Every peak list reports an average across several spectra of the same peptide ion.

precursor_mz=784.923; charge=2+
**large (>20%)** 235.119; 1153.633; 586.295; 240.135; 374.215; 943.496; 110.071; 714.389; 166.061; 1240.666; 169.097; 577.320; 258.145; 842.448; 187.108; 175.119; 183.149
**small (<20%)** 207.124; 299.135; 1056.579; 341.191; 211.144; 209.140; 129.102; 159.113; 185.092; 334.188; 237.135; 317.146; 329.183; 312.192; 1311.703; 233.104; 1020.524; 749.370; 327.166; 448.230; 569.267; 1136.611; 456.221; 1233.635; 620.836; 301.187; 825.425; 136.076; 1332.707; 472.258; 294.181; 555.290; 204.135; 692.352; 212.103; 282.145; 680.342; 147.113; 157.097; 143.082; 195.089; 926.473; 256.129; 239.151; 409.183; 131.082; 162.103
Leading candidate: VSAASPLTQKPDQAR
How sure: 99%
Other contenders: none
Matched intensity: 64%; Bonds covered: 11 of 14; Protein match: Probable transporter YedE (yedE, P31064); Taxon: Escherichia coli; Stretches of unproven order: V1-S2, P11-D12, Q13-A14
Annotated peaks:
1153.633,y_10
586.295,y_5
240.135,b_3-H2O
374.215,y_3
943.496,y_8
714.389,y_6
1240.666,y_11
169.097,b_2-H2O
577.320,y_10^2
258.145,b_3
842.448,y_7
187.108,b_2
175.119,y_1
183.149,PL-CO internal
1056.579,y_9
211.144,PL internal
159.113,a_2
185.092,SP internal
317.146,SAAS internal
329.183,b_4
312.192,PLT internal
1311.703,y_12
327.166,AASP internal
569.267,y_5-NH3
1136.611,y_10-NH3
620.836,y_11^2
301.187,a_4
825.425,y_7-NH3
294.181,PLT-H2O internal
157.097,SP-CO internal
143.082,AA internal
926.473,y_8-NH3
256.129,ASP internal

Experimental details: Taxonomy: Escherichia coli. The method of fragmentation was HCD.